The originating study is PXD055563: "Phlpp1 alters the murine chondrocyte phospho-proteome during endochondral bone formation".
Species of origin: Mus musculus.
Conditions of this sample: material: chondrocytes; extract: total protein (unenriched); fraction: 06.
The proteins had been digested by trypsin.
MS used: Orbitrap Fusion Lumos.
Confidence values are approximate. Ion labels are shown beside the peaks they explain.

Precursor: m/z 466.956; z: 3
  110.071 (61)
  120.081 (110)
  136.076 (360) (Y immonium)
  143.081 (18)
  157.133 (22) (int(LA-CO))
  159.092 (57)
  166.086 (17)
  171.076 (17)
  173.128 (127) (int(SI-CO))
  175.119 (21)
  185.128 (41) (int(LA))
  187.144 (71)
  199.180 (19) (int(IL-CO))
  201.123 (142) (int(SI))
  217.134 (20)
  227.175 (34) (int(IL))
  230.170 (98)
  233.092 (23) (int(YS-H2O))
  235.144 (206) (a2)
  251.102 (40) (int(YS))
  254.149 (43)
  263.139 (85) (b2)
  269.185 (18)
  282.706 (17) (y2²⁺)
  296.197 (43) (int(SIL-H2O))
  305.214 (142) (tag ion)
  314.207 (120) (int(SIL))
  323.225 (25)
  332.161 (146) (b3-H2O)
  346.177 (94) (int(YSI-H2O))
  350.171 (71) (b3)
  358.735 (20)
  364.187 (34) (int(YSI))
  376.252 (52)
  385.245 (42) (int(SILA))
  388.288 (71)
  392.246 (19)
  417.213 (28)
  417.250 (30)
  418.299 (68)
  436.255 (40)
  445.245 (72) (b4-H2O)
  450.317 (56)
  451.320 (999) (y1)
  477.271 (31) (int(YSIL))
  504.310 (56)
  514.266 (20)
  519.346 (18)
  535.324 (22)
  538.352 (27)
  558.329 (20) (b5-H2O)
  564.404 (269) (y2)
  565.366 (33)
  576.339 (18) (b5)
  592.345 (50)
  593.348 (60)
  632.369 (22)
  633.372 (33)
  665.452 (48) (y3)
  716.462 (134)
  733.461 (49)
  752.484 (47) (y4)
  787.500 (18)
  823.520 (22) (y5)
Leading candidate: VYSILASTLK[+304.2071] - 0.99
Explained intensity: 69%; Bonds covered: 7 of 9